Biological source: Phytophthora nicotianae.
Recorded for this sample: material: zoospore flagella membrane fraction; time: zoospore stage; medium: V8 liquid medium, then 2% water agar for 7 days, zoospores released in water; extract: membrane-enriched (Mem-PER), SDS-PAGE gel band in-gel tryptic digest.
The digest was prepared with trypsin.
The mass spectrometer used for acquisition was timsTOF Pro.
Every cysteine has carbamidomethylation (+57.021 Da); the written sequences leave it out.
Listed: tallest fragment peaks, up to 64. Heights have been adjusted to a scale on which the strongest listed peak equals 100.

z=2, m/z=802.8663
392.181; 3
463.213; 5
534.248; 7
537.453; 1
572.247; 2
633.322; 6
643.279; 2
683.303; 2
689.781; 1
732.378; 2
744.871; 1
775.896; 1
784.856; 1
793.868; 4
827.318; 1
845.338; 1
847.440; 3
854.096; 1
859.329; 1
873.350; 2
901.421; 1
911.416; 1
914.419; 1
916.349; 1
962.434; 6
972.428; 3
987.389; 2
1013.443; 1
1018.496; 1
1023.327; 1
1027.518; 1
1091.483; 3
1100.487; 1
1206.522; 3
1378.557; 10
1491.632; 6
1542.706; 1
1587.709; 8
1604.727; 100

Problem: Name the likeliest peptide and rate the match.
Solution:
* LIGDDEDDVVAAGCR: confident, 99%

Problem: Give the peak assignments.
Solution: {"y4": 463.21, "y5": 534.25, "y6": 633.32, "y7": 732.38, "y9": 962.43, "y10": 1091.48, "y11": 1206.52, "y13": 1378.56, "y13++": 689.78, "y14": 1491.63, "b8": 873.35, "b9": 972.43, "precursor-H2O++": 793.87, "precursor": 1604.73}

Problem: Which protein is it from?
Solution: Mitochondrial import inner membrane translocase subunit (AM588_10010153, A0A0W8DNH5), residues 141 to 155; number of other genes with the same peptide: 3.

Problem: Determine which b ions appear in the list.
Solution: b8 and b9.